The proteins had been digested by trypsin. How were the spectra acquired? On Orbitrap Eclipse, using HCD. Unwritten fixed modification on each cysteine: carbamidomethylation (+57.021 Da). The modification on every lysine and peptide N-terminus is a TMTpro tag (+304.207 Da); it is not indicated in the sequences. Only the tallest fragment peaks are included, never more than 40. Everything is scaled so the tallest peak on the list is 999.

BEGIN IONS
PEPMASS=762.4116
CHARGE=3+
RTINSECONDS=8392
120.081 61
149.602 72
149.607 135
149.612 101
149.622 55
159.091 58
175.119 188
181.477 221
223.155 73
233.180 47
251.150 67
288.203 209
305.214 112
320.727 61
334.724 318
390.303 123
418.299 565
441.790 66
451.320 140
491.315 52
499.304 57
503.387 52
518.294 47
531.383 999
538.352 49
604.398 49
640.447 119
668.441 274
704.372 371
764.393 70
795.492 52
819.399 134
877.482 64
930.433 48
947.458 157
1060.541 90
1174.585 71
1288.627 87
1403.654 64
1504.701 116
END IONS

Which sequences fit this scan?
LLHITDNNLQDWTEIR (confident)

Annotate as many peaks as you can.
y1 at 175.119, y2 at 288.203, y4 at 518.294, y5 at 704.372, y6 at 819.399, y7 at 947.458, y8 at 1060.541, y9 at 1174.585, y10 at 1288.627, y11 at 1403.654, y12 at 1504.701, b1 at 418.299, b2 at 531.383, b3 at 668.441, b3(2+) at 334.724, b5(2+) at 441.790, b6(2+) at 499.304, y7-NH3 at 930.433, a1 at 390.303, a2 at 503.387, a3 at 640.447, internal-LH-CO at 223.155, internal-LH at 251.150, imm W at 159.091, whole tag at 305.214